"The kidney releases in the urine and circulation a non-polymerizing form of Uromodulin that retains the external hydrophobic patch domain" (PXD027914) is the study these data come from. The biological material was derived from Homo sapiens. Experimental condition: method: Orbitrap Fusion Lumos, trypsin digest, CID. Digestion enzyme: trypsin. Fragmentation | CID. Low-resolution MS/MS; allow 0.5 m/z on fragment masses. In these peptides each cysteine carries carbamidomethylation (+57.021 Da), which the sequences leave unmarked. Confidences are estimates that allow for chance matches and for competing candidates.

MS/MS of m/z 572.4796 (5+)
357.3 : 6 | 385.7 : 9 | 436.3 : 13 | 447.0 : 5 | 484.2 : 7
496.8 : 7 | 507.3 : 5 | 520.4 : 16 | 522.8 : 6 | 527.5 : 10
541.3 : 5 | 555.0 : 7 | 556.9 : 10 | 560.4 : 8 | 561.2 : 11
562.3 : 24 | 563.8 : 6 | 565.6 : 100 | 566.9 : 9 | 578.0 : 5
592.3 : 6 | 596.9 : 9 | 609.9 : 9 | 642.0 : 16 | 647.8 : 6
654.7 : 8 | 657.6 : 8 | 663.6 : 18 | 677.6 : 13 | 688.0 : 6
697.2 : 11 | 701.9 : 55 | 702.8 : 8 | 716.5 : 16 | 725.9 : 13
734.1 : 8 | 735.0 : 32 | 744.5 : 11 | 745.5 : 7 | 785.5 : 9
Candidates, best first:
1) RFDFM[Oxidation]GTCVYVLAQTCGTRPGLHR (confidence 99%)
Formula: C123H192N38O35S3; Calculated mass: 2857.3574 Da; Intensity explained: 46%; Protein: IgGFc-binding protein (FCGBP, Q9Y6R7); Protein's organism: Homo sapiens; Neutral mass: 2857.362 Da
Ion assignments:
357.3 : 6 (b5++) | 385.7 : 9 (b6++) | 436.3 : 13 (b7++) | 447.0 : 5 (?) | 484.2 : 7 (?)
496.8 : 7 (?) | 507.3 : 5 (?) | 520.4 : 16 (?) | 522.8 : 6 (?) | 527.5 : 10 (y9++)
541.3 : 5 (?) | 555.0 : 7 (?) | 556.9 : 10 (?) | 560.4 : 8 (?) | 561.2 : 11 (?)
562.3 : 24 (y5-NH3) | 563.8 : 6 (?) | 565.6 : 100 (b9++) | 566.9 : 9 (?) | 578.0 : 5 (y10++)
592.3 : 6 (?) | 596.9 : 9 (?) | 609.9 : 9 (?) | 642.0 : 16 (y11++) | 647.8 : 6 (?)
654.7 : 8 (?) | 657.6 : 8 (?) | 663.6 : 18 (y17+++) | 677.6 : 13 (y12++) | 688.0 : 6 (?)
697.2 : 11 (y18+++ or b11++) | 701.9 : 55 (?) | 702.8 : 8 (?) | 716.5 : 16 (?) | 725.9 : 13 (?)
734.1 : 8 (y13++) | 735.0 : 32 (?) | 744.5 : 11 (b12-H2O++) | 745.5 : 7 (?) | 785.5 : 9 (?)